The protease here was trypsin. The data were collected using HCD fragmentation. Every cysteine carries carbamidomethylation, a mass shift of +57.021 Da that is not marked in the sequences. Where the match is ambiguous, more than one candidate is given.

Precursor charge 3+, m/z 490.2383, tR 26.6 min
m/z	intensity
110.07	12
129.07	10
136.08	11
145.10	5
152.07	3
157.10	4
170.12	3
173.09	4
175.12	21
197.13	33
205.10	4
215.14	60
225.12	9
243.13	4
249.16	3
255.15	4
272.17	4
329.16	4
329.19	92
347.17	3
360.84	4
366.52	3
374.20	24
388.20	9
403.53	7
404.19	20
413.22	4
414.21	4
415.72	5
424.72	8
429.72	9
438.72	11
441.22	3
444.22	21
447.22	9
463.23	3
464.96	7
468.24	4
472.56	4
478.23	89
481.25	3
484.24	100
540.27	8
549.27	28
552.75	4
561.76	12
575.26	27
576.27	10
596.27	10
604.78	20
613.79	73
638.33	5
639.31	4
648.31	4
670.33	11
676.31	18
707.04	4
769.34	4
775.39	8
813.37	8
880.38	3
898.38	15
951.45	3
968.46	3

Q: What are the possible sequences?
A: EIEQRHTMDGPR
Estimated confidence: 99%

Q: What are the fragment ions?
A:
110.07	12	immonium H
129.07	10	?
136.08	11	?
145.10	5	?
152.07	3	?
157.10	4	?
170.12	3	?
173.09	4	?
175.12	21	y1
197.13	33	?
205.10	4	?
215.14	60	a2
225.12	9	b2-H2O
243.13	4	b2
249.16	3	?
255.15	4	y2-NH3
272.17	4	y2
329.16	4	?
329.19	92	y3
347.17	3	?
360.84	4	?
366.52	3	y9^3+
374.20	24	?
388.20	9	b6-H2O^2+
403.53	7	?
404.19	20	?
413.22	4	?
414.21	4	internal EQR
415.72	5	?
424.72	8	?
429.72	9	?
438.72	11	b7-H2O^2+
441.22	3	?
444.22	21	y4
447.22	9	y11^3+
463.23	3	?
464.96	7	?
468.24	4	?
472.56	4	?
478.23	89	?
481.25	3	?
484.24	100	p-H2O^3+
540.27	8	y9-H2O^2+
549.27	28	y9^2+
552.75	4	?
561.76	12	b9-H2O^2+
575.26	27	y5
576.27	10	?
596.27	10	?
604.78	20	y10-H2O^2+
613.79	73	y10^2+
638.33	5	b5-H2O
639.31	4	b5-NH3
648.31	4	?
670.33	11	y11^2+
676.31	18	y6
707.04	4	?
769.34	4	?
775.39	8	b6-H2O
813.37	8	y7
880.38	3	?
898.38	15	?
951.45	3	y8-H2O
968.46	3	?